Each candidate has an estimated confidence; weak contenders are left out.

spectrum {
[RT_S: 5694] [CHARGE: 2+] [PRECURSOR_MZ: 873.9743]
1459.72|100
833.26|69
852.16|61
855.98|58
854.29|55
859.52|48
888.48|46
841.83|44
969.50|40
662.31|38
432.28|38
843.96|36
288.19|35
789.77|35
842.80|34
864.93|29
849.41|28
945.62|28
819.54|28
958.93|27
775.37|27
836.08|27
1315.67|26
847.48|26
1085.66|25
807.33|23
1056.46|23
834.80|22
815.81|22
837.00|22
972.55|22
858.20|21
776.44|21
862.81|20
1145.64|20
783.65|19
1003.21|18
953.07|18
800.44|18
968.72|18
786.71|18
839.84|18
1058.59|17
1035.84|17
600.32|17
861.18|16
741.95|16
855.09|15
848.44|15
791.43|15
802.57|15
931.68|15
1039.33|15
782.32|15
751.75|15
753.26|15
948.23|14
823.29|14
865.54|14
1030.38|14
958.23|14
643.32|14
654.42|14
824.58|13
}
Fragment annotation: 288.19 = y2 | 802.57 = y7 | 859.52 = y8 | 972.55 = y9 | 1085.66 = y10 | 1315.67 = y12 | 432.28 = b2 | 662.31 = b4 | 775.37 = b5 | 888.48 = b6 | 945.62 = b7 | 1058.59 = b8 | 1145.64 = b9 | 1459.72 = b12 | 864.93 = precursor-18^2
Hits:
  (+229.16)-SDTELLGLSAQDLR, 0.99
Mods: a TMT 6/10/11-plex tag on the N-terminus | Molecular formula: C71[13C]4H128N19[15N]O27 | Share of listed intensity explained: 31% | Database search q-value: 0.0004 | From protein: Lysine-specific demethylase 5C (KDM5C, P41229)

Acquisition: The sample is from Homo sapiens. The sample: fraction: 17. The protease used was trypsin. The peptide ions were fragmented by CID; the mass spectrometer was Orbitrap Fusion Lumos. Fragments were measured at unit resolution, so match them within 0.5 m/z.